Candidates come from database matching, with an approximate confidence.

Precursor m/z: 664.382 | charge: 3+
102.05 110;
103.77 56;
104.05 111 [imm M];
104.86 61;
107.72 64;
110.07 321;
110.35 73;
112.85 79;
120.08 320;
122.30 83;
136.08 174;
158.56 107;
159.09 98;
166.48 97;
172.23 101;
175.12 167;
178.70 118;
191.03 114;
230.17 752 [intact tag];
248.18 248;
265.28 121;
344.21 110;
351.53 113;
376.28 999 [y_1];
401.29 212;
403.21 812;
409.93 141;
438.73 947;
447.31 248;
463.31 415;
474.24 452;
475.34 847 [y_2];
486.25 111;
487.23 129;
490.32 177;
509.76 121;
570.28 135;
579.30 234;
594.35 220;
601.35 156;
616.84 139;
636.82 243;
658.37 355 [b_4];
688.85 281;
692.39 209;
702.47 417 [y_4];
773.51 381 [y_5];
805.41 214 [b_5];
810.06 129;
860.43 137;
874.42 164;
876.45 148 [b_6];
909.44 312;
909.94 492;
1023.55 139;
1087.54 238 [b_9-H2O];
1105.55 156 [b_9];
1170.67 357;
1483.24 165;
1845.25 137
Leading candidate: (tmt)-SQNVM(ox)AAASIANIVK(tmt) (confidence 0.99)
PTMs: a TMT 6/10/11-plex tag on the N-terminus, oxidation on M5 and a TMT 6/10/11-plex tag on K15; Molecular formula: C80[13C]8H153N21[15N]2O26S; Intensity explained: 31%; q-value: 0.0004; Source protein: T-complex protein 1 subunit alpha (TCP1, A0ABI7Z4U7); Order not fixed by the main ion series: S1-V4, A7-S9, N12-I13

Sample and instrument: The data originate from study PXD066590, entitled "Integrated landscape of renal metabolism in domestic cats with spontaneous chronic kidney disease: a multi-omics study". The sample was sourced from Felis catus. The sample: material: kidney medulla. Cleavage enzyme: trypsin. The instrument was Orbitrap Fusion Lumos.